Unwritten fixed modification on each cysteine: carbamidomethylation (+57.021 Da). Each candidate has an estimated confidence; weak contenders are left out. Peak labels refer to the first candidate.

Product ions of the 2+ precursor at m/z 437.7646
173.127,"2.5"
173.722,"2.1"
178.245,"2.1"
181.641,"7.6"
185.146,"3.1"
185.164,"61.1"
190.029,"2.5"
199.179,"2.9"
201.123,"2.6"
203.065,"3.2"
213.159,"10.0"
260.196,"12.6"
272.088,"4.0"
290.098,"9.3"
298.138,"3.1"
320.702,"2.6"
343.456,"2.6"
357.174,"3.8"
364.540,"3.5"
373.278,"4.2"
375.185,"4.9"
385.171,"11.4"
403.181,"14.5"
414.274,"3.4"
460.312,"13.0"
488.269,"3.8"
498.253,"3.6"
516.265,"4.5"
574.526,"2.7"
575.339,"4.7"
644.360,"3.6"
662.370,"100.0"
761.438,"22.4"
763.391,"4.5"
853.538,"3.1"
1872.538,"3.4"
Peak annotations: 173.127: int SL-28, 185.164: a2, 201.123: int SL, 203.065: int SD, 213.159: b2, 260.196: y2, 272.088: int SDS-18, 290.098: int SDS, 373.278: y3, 403.181: int SDSL, 460.312: y4, 575.339: y5, 644.360: y6-18, 662.370: y6, 761.438: y7
Suggested sequence: LVSDSLLK (very strong)
Precursor error: -2.8 ppm | Matched intensity: 77% | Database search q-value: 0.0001 | Species: Saccharomyces cerevisiae | Measured neutral mass: 873.515 Da

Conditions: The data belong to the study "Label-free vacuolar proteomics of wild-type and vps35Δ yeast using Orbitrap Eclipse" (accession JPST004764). The biological material was derived from Saccharomyces cerevisiae. Sample conditions: strain: BY4741; material: isolated vacuoles; genotype: vps35 deletion; time: stationary phase. Protease used: trypsin. Mass spectrometer: Orbitrap Eclipse. Fragmentation method: HCD.